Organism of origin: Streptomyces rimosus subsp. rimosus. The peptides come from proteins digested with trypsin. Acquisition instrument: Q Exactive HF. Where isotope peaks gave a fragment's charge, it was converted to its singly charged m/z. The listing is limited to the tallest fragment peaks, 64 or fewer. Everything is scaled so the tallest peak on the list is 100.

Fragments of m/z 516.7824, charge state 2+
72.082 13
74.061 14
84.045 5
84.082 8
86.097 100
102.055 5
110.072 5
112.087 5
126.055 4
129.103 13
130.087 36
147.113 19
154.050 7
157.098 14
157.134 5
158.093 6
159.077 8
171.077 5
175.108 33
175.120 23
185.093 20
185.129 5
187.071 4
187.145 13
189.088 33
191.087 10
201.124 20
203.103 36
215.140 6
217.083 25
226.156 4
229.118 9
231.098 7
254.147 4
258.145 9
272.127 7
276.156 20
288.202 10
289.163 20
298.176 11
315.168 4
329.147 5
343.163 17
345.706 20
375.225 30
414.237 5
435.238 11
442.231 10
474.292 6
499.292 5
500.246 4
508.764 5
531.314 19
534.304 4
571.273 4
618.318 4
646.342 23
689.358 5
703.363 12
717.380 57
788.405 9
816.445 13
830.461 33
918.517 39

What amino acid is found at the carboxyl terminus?
Lysine [K].

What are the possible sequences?
TTIADGVVEK (prob. 99%)

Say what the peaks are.
72.082 is immonium V, 74.061 is a1, 84.045 is immonium E-18, 84.082 is immonium K-17, 86.097 is immonium L/I, 102.055 is immonium E, 129.103 is y1-18, 130.087 is y1-17, 147.113 is y1, 157.098 is internal GV, 157.134 is internal IA-28, 159.077 is internal AD-28, 175.108 is a2, 185.093 is b2-18, 185.129 is internal IA, 187.071 is internal AD, 187.145 is internal TI-28, 201.124 is internal VE-28, 203.103 is b2, 215.140 is internal TI, 229.118 is internal VE, 258.145 is y2-18, 272.127 is internal DGV, 276.156 is y2, 298.176 is b3-18, 343.163 is internal ADGV, 375.225 is y3, 474.292 is y4, 531.314 is y5, 646.342 is y6, 717.380 is y7, 830.461 is y8

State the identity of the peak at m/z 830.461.
The peak at m/z 830.461 comes from y8, that is, the last 8 residues (IADGVVEK), charge 1+.

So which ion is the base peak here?
The ion at m/z 86.097 is immonium L/I, corresponding to the immonium ion of leucine or isoleucine.